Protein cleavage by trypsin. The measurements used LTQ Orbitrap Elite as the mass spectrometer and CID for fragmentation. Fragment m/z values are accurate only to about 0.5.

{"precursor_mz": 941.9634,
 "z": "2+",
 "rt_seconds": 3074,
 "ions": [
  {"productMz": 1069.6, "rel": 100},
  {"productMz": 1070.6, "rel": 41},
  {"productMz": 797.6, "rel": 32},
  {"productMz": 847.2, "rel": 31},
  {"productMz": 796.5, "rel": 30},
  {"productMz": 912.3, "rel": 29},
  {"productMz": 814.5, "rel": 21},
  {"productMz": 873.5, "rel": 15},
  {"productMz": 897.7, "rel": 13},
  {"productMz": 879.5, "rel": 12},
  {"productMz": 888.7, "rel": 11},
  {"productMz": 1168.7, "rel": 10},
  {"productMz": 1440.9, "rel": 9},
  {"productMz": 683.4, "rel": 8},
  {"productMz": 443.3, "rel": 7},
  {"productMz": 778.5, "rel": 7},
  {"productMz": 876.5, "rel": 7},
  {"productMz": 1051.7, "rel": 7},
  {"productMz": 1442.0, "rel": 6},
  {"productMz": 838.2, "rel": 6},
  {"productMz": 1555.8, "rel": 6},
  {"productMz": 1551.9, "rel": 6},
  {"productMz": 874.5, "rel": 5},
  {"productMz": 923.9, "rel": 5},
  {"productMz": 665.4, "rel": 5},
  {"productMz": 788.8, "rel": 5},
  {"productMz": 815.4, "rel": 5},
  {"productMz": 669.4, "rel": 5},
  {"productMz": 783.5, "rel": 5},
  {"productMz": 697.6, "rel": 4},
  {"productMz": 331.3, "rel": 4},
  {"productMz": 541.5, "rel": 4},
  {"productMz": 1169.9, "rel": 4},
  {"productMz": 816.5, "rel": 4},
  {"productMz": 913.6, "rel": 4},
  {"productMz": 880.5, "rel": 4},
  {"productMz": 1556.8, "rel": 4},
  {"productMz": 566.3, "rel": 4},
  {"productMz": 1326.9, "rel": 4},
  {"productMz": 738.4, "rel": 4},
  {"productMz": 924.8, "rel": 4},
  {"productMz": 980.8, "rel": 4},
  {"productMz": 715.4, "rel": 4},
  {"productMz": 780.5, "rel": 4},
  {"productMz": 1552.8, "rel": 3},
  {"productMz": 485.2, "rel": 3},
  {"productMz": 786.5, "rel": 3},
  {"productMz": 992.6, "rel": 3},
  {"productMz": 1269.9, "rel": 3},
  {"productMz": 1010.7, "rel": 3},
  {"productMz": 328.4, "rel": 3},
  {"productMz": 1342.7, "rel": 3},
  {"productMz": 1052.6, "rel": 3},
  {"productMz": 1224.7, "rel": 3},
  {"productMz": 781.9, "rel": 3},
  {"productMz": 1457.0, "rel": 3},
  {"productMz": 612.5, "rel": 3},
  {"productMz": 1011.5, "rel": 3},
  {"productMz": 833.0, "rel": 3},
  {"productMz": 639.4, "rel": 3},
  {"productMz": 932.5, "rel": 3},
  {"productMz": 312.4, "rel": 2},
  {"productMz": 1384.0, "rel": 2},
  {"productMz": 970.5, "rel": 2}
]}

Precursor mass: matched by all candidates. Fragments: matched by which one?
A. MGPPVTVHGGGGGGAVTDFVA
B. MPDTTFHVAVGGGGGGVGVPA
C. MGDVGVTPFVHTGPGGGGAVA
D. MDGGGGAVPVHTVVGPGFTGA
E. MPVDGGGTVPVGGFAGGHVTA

Candidate E, MPVDGGGTVPVGGFAGGHVTA. For the b and y ions, the match counts are 2 for A, 4 for B, 5 for C, 4 for D and 23 for E.

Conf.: confident
Assigned peaks: y6 (541.5) | y7 (612.5) | y9 (816.5) | y10 (873.5) | y12 (1069.6) | y13 (1168.7) | y15 (1326.9) | y17 (1440.9) | y18 (1555.8) | y18²⁺ (778.5) | y20²⁺ (876.5) | b3 (328.4) | b4 (443.3) | b8 (715.4) | b9 (814.5) | b11 (1010.7) | b15 (1342.7) | b18²⁺ (797.6) | b19²⁺ (847.2) | b20²⁺ (897.7) | b9-H2O (796.5) | b11-H2O (992.6) | b20-H2O²⁺ (888.7) | a9 (786.5) | b9 M+1 (815.4) | y10 M+1 (874.5) | y12 M+1 (1070.6) | y13 M+1 (1169.9) | y17 M+1 (1442.0) | y18 M+1 (1556.8)